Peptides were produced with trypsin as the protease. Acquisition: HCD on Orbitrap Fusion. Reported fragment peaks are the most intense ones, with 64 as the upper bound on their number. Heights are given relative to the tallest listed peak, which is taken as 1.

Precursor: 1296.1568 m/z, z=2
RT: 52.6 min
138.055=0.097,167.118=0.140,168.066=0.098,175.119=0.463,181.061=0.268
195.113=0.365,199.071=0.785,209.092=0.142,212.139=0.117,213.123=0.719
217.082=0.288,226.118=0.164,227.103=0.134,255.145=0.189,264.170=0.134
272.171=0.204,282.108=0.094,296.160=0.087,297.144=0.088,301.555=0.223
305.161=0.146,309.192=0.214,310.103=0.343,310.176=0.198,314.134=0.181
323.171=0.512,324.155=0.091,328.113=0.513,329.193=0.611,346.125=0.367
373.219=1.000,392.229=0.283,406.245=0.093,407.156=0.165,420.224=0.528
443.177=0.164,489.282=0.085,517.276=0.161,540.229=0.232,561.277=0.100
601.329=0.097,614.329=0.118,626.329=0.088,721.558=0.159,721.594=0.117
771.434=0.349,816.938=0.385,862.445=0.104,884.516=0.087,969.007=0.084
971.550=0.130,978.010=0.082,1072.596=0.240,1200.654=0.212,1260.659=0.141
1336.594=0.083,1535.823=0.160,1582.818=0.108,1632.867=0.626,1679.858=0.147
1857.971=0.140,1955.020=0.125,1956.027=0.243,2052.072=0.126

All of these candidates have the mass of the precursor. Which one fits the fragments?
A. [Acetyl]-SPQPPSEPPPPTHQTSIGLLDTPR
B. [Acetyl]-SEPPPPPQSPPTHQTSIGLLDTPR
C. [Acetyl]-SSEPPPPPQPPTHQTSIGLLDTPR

Answer: C

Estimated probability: 99%
Assignments: PP-CO internal (167.12), y1 (175.12), PP internal (195.11), b2-H2O (199.07), EP-H2O internal (209.09), b2 (217.08), PQ internal (226.12), EP internal (227.10), y2-NH3 (255.15), y2 (272.17), PPT internal (296.16), SEP internal (314.13), PPQ internal (323.17), EPP internal (324.16), b3-H2O (328.11), b3 (346.13), y3 (373.22), PPPQ internal (420.22), b4 (443.18), PPPPQ internal (517.28), b5 (540.23), PPTHQ internal (561.28), y5 (601.33), PPPPPQ internal (614.33), y7 (771.43), y15(2+) (816.94), y8 (884.52), y18-H2O(2+) (969.01), y9 (971.55), y18(2+) (978.01), y10 (1072.60), y11 (1200.65), y14 (1535.82), y15 (1632.87), y17 (1857.97), y18 (1955.02), y18 13C (1956.03), y19 (2052.07)